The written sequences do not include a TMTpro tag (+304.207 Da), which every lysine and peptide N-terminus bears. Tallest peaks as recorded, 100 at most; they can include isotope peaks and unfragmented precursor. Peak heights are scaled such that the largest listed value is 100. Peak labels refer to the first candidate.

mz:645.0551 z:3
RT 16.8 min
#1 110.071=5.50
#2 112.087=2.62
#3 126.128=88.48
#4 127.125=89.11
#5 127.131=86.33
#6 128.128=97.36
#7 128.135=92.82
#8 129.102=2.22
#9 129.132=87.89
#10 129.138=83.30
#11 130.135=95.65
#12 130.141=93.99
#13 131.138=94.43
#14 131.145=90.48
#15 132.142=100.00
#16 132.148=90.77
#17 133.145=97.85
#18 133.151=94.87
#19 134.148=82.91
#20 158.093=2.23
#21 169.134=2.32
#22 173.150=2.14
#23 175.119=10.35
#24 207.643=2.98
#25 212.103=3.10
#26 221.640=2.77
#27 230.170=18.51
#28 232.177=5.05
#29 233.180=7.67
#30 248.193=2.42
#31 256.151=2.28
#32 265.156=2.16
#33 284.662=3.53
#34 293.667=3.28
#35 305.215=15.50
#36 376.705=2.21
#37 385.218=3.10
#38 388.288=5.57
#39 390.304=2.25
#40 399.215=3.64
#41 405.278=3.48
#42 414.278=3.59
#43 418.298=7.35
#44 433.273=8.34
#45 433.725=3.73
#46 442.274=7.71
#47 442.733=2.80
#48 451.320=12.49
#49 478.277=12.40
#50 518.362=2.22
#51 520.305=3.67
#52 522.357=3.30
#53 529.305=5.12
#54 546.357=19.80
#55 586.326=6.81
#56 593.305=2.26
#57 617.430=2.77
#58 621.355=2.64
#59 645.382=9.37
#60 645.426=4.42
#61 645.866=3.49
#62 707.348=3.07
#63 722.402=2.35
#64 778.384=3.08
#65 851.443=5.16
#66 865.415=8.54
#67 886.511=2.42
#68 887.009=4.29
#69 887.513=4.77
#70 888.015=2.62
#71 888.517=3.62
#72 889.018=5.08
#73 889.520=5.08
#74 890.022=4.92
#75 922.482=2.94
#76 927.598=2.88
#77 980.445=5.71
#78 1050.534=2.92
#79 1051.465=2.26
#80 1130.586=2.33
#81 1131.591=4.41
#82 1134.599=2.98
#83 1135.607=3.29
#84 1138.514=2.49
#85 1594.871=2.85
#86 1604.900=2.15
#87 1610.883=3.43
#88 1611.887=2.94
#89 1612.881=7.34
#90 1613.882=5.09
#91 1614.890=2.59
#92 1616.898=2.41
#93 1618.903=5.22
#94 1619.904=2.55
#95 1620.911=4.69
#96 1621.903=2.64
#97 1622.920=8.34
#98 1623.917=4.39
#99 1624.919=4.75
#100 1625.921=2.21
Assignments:
ion	m/z
reporter ion	126.128
reporter ion	127.125
reporter ion	127.131
reporter ion	128.128
reporter ion	128.135
reporter ion	129.132
reporter ion	129.138
reporter ion	130.135
reporter ion	130.141
reporter ion	131.138
reporter ion	131.145
reporter ion	132.142
reporter ion	132.148
reporter ion	133.145
reporter ion	133.151
reporter ion	134.148
intact tag	305.215
a1	405.278
b1	433.273
y1	451.320
b2	520.305
b3	621.355
b4	722.402
b5	851.443
b6	922.482
b7	1050.534
Putative peptide: QSTTEAQKK, 90%
Modifications: only the fixed ones | Molecular formula: C65[13C]21H148N16[15N]6O26 | Share of listed intensity explained: 82% | Cleavages seen: 8 of 8 | Observed mass: 1932.143 Da | Residues whose order the peaks leave open: none

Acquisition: The sample analysed here came from Homo sapiens. Conditions of this sample: strain: LNCaP; material: nuclear lysate. The proteins had been digested by trypsin. For these measurements the instrument was Orbitrap Exploris 480 and fragmentation was done by HCD.